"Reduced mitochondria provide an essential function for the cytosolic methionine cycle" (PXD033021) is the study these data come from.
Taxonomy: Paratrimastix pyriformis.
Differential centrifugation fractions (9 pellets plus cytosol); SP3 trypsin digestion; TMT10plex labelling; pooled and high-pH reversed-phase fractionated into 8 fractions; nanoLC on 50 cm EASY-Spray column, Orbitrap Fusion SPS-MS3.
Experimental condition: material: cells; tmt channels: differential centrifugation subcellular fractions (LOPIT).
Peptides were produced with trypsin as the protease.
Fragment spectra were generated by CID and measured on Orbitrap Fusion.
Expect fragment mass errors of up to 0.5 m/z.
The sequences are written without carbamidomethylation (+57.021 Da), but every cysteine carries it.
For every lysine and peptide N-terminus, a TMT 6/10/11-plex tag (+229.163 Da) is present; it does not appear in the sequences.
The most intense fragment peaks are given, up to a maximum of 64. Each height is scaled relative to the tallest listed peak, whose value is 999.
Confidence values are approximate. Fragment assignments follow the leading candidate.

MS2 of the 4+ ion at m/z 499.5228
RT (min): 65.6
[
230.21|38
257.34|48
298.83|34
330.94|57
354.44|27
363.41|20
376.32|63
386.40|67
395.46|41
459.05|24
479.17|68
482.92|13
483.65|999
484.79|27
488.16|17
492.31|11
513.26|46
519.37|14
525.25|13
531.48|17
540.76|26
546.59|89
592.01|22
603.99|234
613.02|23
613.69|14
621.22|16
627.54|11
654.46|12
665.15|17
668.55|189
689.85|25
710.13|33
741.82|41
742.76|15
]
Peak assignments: 376.32 [y1], 513.26 [y2], 257.34 [y2++], 395.46 [y4++], 546.59 [b5++], 603.99 [b6++], 668.55 [b7++], 741.82 [b8++]
Candidate: MMELKDEM(ox)HK (near certain)
Chemical formula: C77[13C]12H150N17[15N]3O24S3 | Source protein: Uncharacterized protein (PAPYR_6968, A0ABQ8UDY3) | Location: 94-103 | Organism: Paratrimastix pyriformis | Neutral mass: 1994.062 Da